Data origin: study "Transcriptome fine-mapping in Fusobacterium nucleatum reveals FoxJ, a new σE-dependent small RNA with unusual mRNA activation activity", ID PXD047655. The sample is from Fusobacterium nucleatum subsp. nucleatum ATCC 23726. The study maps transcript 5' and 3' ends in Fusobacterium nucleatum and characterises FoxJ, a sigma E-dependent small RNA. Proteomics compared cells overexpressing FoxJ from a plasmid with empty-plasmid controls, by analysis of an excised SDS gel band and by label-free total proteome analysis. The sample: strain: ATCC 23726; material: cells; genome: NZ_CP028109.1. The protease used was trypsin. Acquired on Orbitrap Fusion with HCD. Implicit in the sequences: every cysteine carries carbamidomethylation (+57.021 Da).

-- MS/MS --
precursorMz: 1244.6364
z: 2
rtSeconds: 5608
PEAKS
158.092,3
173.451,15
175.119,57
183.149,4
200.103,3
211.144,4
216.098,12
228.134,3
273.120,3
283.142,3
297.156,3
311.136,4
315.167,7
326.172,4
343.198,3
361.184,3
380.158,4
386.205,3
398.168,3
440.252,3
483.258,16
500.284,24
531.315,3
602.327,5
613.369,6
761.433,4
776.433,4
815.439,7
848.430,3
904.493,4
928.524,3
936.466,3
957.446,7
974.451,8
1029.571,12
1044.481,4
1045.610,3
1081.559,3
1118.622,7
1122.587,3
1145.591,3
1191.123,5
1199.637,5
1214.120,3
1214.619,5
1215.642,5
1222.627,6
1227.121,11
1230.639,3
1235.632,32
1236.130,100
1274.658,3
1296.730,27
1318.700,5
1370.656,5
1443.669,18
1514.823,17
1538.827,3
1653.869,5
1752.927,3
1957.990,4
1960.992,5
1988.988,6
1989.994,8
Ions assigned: 175.119 = y(1) | 500.284 = y(4) | 613.369 = y(5) | 776.433 = y(6) | 904.493 = y(7) | 1118.622 = y(9) | 1318.700 = y(11) | 1514.823 = y(13) | 200.103 = b(2) | 974.451 = b(10) | 1370.656 = b(14) | 1988.988 = b(19) | 158.092 = y(1)-NH3 | 273.120 = y(2)-NH3 | 386.205 = y(3)-NH3 | 483.258 = y(4)-NH3 | 1230.639 = y(10)-NH3 | 1957.990 = y(17)-NH3 | 311.136 = b(4)-NH3 | 398.168 = b(5)-NH3 | 1960.992 = a(19) | 1235.632 = p-H2O(2+) | 1236.130 = p-NH3(2+) | 183.149 = LP-CO internal | 211.144 = LP internal | 326.172 = PLD internal | 343.198 = TLQ internal | 1989.994 = b(19) isotope
Shortlist: {"QAGASVGCSRPVAETLQYLPLDR": "90%"}
Formula: C106H174N32O35S
Explained intensity: 62%
Backbone bonds with an ion: 9 of 22
Protein's organism: Fusobacterium nucleatum
Order not shown by the fragments: Q1-A2, G3-R10, P11-V12, A13-E14, T15-L16, P20-D22
Another precursor seems to contribute: SQVYSTAVDNQPAVTINVLQGER, 2+, precursor 1245.13. Ions: 216.098 = b(2) | 315.167 = b(3) | 361.184 = y(3) | 602.327 = y(5) | 815.439 = y(7) | 928.524 = y(8) | 1029.571 = y(9) | 1296.730 = y(12) | 1538.827 = y(14) | 1653.869 = y(15) | 1752.927 = y(16)